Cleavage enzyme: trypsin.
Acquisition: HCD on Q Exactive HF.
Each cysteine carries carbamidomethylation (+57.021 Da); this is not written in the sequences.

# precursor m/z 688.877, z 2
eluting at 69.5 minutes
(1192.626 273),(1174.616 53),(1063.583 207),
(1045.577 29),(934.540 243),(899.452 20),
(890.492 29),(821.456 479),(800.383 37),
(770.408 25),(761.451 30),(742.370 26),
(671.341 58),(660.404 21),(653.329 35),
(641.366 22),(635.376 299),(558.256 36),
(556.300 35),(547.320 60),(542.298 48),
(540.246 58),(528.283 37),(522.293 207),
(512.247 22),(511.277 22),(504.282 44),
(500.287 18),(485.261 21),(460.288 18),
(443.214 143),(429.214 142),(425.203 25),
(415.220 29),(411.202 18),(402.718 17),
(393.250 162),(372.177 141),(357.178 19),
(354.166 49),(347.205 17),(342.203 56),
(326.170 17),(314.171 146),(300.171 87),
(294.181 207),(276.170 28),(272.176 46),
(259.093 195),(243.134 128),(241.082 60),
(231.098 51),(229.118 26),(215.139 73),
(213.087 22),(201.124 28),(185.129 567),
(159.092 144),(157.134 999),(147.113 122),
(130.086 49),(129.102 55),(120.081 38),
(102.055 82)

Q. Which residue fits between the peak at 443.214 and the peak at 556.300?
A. A residue mass of 113.084, that of leucine or isoleucine (L/I), matches the observed gap of 113.086.

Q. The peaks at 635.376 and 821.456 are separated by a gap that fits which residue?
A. Here the gap is 186.080, a match for tryptophan (W) with its residue mass of 186.079.

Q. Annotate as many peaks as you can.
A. {"102.055": "immonium E", "120.081": "immonium F", "129.102": "y(1)-H2O", "130.086": "y(1)-NH3", "147.113": "y(1)", "157.134": "a(2)", "159.092": "immonium W", "185.129": "b(2)", "201.124": "int. EV-CO", "215.139": "int. LE-CO", "229.118": "int. EV", "231.098": "int. EE-CO", "241.082": "int. EE-H2O", "243.134": "int. LE", "259.093": "int. EE", "272.176": "int. LW-CO", "276.170": "y(2)-H2O", "294.181": "y(2)", "300.171": "int. LW", "314.171": "b(3)", "342.203": "int. LEV", "354.166": "int. LEE-H2O", "372.177": "int. LEE", "393.250": "y(3)", "402.718": "y(6)-NH3^2", "411.202": "int. ELW-H2O", "415.220": "a(4)", "425.203": "b(4)-H2O", "429.214": "int. ELW", "443.214": "b(4)", "485.261": "int. LEEL", "504.282": "y(4)-H2O", "522.293": "y(4)", "528.283": "int. WLEV", "542.298": "int. ELWL", "556.300": "b(5)", "558.256": "int. EELW", "635.376": "y(5)", "821.456": "y(6)", "934.540": "y(7)", "1045.577": "y(8)-H2O", "1063.583": "y(8)", "1174.616": "y(9)-H2O", "1192.626": "y(9)"}

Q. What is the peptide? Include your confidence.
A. ALEELWLEVFK
Probability correct: 0.99
Could also be: -

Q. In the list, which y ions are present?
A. y1, y2, y3, y4, y5, y6, y7, y8 and y9.

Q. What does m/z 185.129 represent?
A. At m/z 185.129: b(2), corresponding to the first 2 residues (AL), charge 1+.